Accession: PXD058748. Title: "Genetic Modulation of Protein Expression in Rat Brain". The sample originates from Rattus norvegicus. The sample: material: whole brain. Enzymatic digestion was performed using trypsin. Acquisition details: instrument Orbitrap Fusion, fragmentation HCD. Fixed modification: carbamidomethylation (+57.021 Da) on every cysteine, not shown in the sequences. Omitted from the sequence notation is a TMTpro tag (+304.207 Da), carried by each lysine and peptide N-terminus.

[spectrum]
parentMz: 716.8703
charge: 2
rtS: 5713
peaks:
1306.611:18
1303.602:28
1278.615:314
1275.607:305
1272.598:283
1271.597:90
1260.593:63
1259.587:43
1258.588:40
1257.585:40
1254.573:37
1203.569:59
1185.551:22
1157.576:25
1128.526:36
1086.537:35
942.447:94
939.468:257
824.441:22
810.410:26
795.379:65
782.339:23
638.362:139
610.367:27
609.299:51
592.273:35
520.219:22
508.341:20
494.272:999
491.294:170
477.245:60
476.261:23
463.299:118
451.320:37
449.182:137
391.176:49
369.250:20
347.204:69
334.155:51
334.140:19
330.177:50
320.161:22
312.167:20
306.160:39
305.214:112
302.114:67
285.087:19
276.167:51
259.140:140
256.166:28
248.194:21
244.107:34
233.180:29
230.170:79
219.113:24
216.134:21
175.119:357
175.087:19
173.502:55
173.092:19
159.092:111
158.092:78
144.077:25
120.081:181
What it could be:
1. WFWDFATR (0.99)
Theoretical neutral mass: 1431.7260 Da; Bonds covered: 7 of 7; From protein: Hemopexin (Hpx, P20059); Species: Rattus norvegicus; Order not fixed by the main ion series: none
Peaks accounted for: imm(F) 120.081, y1-17 158.092, imm(W) 159.092, internal-AT 173.092, y1 175.119, internal-FA 219.113, y2-17 259.140, y2 276.167, internal-WD 302.114, cleaved tag 305.214, internal-FW-28 306.160, internal-FAT 320.161, y3-17 330.177, internal-DFA 334.140, internal-FW 334.155, y3 347.204, internal-FWD 449.182, a1 463.299, y4-18 476.261, y4-17 477.245, b1 491.294, y4 494.272, internal-WDFA 520.219, y5-17 592.273, y5 609.299, a2 610.367, b2 638.362, y6 795.379, b3 824.441, b4 939.468, y7 942.447, b5 1086.537, b6 1157.576